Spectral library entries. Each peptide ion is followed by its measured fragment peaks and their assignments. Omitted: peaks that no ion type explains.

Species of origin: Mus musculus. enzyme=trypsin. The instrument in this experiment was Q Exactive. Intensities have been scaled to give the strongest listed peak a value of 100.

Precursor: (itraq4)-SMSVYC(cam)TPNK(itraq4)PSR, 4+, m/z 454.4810
133.043[11.9] imm C(cam); 136.076[100.0] imm Y; 145.108[24.5] tag ion; 158.092[4.9] y1-NH3;
175.119[24.2] y1; 212.103[3.2] int. PN; 232.140[11.3] b1; 316.203[5.2] y4(2+);
335.187[3.2] a2; 342.177[5.4] y3-NH3; 359.203[17.5] y3; 363.182[11.6] b2;
364.712[3.7] y5-NH3(2+); 373.225[14.8] y5(2+); 387.246[5.2] int. NK(itraq4); 413.240[4.3] y6-NH3(2+);
421.752[74.1] y6(2+); 422.219[7.8] a3; 432.203[53.7] b3-H2O; 450.214[40.6] b3;
463.271[5.6] y7-H2O(2+); 472.276[12.7] y7(2+); 484.300[6.0] int. PNK(itraq4); 521.289[10.3] a4;
531.272[32.6] b4-H2O; 543.779[3.5] y8-NH3(2+); 549.282[21.9] b4; 552.290[8.0] y8(2+);
631.403[4.4] y4; 712.344[4.3] b5; 728.419[3.5] y5-NH3; 745.445[7.7] y5;
825.474[3.6] y6-NH3; 842.497[21.5] y6
Estimated confidence: 99%

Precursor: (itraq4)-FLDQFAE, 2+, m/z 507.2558
101.071[4.3] imm Q; 102.055[9.9] imm E; 120.081[100.0] imm F; 130.050[12.2] y1-H2O;
145.108[23.7] tag ion; 148.060[36.6] y1; 219.097[14.9] y2; 264.183[4.0] a1;
292.178[18.3] b1; 405.261[13.0] b2; 520.288[66.8] b3; 620.352[13.3] a4;
648.347[65.6] b4; 767.418[6.3] a5; 795.417[10.2] b5
Estimated confidence: 98%

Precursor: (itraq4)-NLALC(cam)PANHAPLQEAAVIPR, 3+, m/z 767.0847
110.071[82.5] imm H; 133.043[11.8] imm C(cam); 145.108[57.9] tag ion; 175.119[26.7] y1;
259.153[16.3] b1; 372.235[12.8] b2; 443.274[36.4] b3; 556.358[34.0] b4;
626.399[19.4] y6; 716.390[40.2] b5; 884.485[12.8] b7; 998.517[15.4] b8;
1093.635[100.0] y10; 1164.670[27.2] y11
Estimated confidence: 99%

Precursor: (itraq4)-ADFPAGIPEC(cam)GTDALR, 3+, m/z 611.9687
102.055[10.0] imm E; 120.081[47.1] imm F; 133.043[14.8] imm C(cam); 145.108[19.3] tag ion;
158.092[5.9] y1-NH3; 175.119[37.1] y1; 199.108[31.6] int. PE-CO; 226.119[6.0] int. PAG;
227.103[26.0] int. PE; 262.085[6.5] int. EC(cam)-CO; 288.203[7.1] y2; 290.080[8.2] int. EC(cam);
331.173[44.7] b2; 359.240[30.3] y3; 450.248[17.6] a3; 474.264[6.4] y4;
478.242[100.0] b3; 509.735[25.8] y9(2+); 575.299[7.5] b4; 618.335[6.1] a5;
632.336[29.8] y6; 646.333[23.2] b5; 703.354[72.5] b6; 775.339[5.9] y7-NH3;
788.447[6.5] a7; 792.367[64.4] y7; 816.438[8.1] b7; 903.395[9.7] y8-H2O;
921.409[38.7] y8; 1018.462[77.1] y9
Estimated confidence: 99%